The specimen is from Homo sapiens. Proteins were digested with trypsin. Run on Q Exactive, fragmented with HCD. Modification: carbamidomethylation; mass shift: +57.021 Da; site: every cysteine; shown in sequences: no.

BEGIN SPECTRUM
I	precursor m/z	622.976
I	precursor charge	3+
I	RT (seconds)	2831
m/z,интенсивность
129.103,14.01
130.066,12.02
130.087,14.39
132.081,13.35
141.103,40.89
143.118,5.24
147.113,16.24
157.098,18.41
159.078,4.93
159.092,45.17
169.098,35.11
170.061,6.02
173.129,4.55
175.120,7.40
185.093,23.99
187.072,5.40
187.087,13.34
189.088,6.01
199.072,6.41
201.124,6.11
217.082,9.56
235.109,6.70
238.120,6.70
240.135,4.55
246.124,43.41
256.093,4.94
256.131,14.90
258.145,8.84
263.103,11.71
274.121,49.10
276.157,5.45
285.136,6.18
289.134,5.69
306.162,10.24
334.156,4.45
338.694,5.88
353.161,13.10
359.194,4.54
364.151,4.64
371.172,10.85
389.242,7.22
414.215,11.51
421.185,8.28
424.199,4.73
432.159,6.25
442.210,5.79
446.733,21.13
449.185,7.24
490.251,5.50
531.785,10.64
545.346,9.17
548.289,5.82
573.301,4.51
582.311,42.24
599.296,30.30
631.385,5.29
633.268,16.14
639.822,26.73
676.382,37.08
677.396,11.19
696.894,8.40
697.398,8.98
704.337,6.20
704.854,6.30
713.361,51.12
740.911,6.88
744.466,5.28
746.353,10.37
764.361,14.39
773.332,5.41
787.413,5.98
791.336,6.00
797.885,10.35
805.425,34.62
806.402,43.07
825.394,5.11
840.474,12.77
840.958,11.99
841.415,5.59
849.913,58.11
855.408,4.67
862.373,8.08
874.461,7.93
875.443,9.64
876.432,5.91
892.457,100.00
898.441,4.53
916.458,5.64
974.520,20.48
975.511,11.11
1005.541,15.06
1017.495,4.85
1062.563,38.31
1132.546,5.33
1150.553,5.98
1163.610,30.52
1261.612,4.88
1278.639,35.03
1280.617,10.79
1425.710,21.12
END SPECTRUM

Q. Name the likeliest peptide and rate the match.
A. APSWFDTGLSEMRLEK, high

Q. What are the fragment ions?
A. 147.113 [y1]; 276.157 [y2]; 389.242 [y3]; 545.346 [y4]; 676.382 [y5]; 338.694 [y5 2+]; 805.425 [y6]; 892.457 [y7]; 446.733 [y7 2+]; 1005.541 [y8]; 1062.563 [y9]; 531.785 [y9 2+]; 1163.610 [y10]; 582.311 [y10 2+]; 1278.639 [y11]; 639.822 [y11 2+]; 1425.710 [y12]; 713.361 [y12 2+]; 806.402 [y13 2+]; 849.913 [y14 2+]; 898.441 [y15 2+]; 599.296 [y15 3+]; 169.098 [b2]; 256.131 [b3]; 442.210 [b4]; 862.373 [b8]; 129.103 [y1-H2O]; 130.087 [y1-NH3]; 258.145 [y2-H2O]; 787.413 [y6-H2O]; 573.301 [y10-H2O 2+]; 1261.612 [y11-NH3]; 797.885 [y13-NH3 2+]; 238.120 [b3-H2O]; 424.199 [b4-H2O]; 141.103 [a2]; 414.215 [a4]; 157.098 [int PS-CO]; 159.078 [int TG]; 173.129 [int LS-CO]; 185.093 [int PS]; 189.088 [int DT-CO]; 199.072 [int DT-H2O]; 201.124 [int LS]; 217.082 [int DT]; 235.109 [int FD-CO]; 246.124 [int SW-CO]; 263.103 [int FD]; 274.121 [int SW]; 306.162 [int WF-CO]; 334.156 [int WF]; 353.161 [int PSW-H2O]; 359.194 [int TGLS]; 364.151 [int FDT]; 371.172 [int PSW]; 449.185 [int WFD]; 633.268 [int PSWFD]; 159.092 [W immonium]